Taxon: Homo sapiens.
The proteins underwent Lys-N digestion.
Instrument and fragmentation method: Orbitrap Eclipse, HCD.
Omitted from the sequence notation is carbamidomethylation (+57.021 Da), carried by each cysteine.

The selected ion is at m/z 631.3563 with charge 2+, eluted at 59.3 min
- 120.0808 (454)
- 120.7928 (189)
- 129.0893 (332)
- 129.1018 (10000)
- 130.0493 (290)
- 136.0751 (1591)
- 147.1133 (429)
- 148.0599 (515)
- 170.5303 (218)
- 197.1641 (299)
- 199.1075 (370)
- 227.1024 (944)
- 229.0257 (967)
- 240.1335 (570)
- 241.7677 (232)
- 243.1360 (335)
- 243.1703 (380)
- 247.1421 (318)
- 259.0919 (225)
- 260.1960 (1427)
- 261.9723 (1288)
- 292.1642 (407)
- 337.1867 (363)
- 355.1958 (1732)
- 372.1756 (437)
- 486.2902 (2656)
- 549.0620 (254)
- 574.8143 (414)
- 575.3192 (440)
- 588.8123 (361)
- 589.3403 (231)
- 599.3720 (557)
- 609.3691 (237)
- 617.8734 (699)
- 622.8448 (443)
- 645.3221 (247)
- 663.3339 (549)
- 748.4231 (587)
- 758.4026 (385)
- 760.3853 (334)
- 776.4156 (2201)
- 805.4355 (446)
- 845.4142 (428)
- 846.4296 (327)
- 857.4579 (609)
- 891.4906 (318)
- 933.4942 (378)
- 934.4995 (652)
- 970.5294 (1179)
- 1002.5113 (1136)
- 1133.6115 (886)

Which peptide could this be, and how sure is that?
KYLEELPEKL - 99%

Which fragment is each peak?
136.0751 = Imm-Y | 243.1703 = y2-17 | 260.1960 = y2 | 292.1642 = b2 | 337.1867 = internal PEK-18 | 355.1958 = internal PEK | 372.1756 = internal LEE | 486.2902 = y4 | 599.3720 = y5 | 622.8448 = p-17^2 | 645.3221 = b5-18 | 663.3339 = b5 | 748.4231 = a6 | 758.4026 = b6-18 | 776.4156 = b6 | 857.4579 = y7 | 1002.5113 = b8 | 1133.6115 = y9

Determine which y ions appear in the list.
y2, y4, y5, y7 and y9.

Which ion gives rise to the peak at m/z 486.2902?
m/z 486.2902 represents y4, namely the last 4 residues (PEKL), charge 1+.